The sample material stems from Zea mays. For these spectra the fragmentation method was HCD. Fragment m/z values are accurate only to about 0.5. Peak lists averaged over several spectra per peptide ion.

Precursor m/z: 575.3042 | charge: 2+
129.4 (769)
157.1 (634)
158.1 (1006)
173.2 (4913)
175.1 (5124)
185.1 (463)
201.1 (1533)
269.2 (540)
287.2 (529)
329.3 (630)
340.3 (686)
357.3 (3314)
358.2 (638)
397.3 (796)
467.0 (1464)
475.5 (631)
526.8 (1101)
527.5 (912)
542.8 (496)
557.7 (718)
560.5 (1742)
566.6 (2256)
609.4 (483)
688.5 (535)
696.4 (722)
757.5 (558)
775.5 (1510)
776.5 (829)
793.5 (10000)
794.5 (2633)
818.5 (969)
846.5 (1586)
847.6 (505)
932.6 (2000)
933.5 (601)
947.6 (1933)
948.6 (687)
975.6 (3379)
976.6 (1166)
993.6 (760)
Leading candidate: SIRPSFSAER, probability 99%
Modified residues: none
Share of listed intensity explained: 83%
Stretches of unproven order: S1-I2
Interpreted peaks: 157.1: y1-H2O | 158.1: y1-NH3 | 173.2: a2 | 175.1: y1 | 201.1: b2 | 287.2: y2-NH3 | 329.3: a3 | 340.3: b3-NH3 | 357.3: b3 | 397.3: y7++ | 475.5: y8++ | 566.6: parent-H2O++ | 609.4: y5 | 688.5: b6 | 696.4: y6 | 757.5: b7-H2O | 775.5: b7 | 776.5: b7 iso1 | 793.5: y7 | 794.5: y7 iso1 | 818.5: a8 | 846.5: b8 | 847.6: b8 iso1 | 932.6: y8-NH3 | 933.5: y8-NH3 iso1 | 947.6: a9 | 975.6: b9 | 976.6: b9 iso1